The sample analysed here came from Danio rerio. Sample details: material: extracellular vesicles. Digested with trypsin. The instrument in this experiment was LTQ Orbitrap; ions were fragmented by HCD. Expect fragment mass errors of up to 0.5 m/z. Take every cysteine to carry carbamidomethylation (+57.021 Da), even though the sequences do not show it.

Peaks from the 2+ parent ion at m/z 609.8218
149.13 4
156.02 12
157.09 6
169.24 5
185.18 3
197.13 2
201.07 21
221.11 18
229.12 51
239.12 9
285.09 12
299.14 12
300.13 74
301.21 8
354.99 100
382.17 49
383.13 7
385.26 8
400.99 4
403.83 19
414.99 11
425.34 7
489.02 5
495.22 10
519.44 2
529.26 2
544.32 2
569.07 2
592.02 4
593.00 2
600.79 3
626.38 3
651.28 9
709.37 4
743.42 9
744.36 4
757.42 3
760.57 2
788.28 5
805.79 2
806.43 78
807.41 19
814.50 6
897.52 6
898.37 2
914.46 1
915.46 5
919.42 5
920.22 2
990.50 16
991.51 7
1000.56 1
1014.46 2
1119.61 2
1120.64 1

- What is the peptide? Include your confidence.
  VEALPVDLPEH
Est. probability: 99%
Alternative assignments: none

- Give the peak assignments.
  156.02,y1 +H
285.09,y2 +E
382.17,y3 +P
495.22,y4 +L
709.37,y6 +VD
354.99,y6²⁺
806.43,y7 +P
403.83,y7²⁺
919.42,y8 +L
990.50,y9 +A
229.12,b2 +VE
300.13,b3 +A
788.28,y7-H2O
201.07,a2
385.26,a4
600.79,p-H2O²⁺
383.13,y3+i
807.41,y7+i
991.51,y9+i

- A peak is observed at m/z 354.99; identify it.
  That peak, m/z 354.99, is y6²⁺: the last 6 residues (VDLPEH), charge 2+.

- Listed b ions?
  b2 and b3.